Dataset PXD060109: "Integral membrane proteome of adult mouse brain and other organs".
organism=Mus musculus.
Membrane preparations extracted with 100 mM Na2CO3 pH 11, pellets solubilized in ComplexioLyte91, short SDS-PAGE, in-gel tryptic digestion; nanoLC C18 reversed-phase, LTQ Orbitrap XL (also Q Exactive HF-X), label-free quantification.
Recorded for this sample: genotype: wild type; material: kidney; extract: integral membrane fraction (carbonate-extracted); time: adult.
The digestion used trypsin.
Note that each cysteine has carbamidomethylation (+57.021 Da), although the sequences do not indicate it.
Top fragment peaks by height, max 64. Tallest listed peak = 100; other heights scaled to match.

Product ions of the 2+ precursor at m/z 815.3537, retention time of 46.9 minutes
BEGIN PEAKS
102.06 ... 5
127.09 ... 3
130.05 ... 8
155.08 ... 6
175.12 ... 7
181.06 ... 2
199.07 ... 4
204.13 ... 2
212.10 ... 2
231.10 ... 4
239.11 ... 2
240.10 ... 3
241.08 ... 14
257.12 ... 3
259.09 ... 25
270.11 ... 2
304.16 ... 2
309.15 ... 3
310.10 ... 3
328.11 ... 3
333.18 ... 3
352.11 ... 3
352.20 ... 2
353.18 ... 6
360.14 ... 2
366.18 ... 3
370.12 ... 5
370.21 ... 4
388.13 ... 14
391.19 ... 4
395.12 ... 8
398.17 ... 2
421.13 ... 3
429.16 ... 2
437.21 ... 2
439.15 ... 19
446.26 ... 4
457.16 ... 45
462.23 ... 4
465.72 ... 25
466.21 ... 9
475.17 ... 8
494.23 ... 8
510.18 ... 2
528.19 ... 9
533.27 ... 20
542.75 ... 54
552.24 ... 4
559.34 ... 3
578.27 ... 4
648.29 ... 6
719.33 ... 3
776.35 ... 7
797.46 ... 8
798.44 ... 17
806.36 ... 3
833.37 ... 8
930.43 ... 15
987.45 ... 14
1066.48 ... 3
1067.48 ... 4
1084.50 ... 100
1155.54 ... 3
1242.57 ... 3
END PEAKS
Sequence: (fo)-TEESAPGPGGADAASER, fairly confident
Modifications: formylation on the N-terminus
Elemental formula: C64H100N20O30
Monoisotopic mass: 1628.6914 Da
Bond coverage: 16 of 16
From protein: Multidrug and toxin extrusion protein 1 (Slc47a1, Q8K0H1)
Location: 4-20
Precursor neutral mass: 1628.693 Da
Fragment ions:
102.06: a1
127.09: internal PG-28
130.05: b1
155.08: internal PG
175.12: y1
212.10: internal GPG
231.10: a2
241.08: b2-18
259.09: b2
304.16: y2
309.15: internal PGPG
360.14: a3
366.18: internal PGPGG
370.12: b3-18
388.13: b3
391.19: y3
398.17: internal PGGAD
437.21: internal PGPGGA
457.16: b4-18
462.23: y4
465.72: y10^2
475.17: b4
494.23: y11^2
528.19: b5-18
533.27: y5
542.75: y12^2
578.27: y13^2
648.29: y6
719.33: y7
776.35: y8
833.37: y9
930.43: y10
987.45: y11
1067.48: y12-17
1084.50: y12
1155.54: y13
1242.57: y14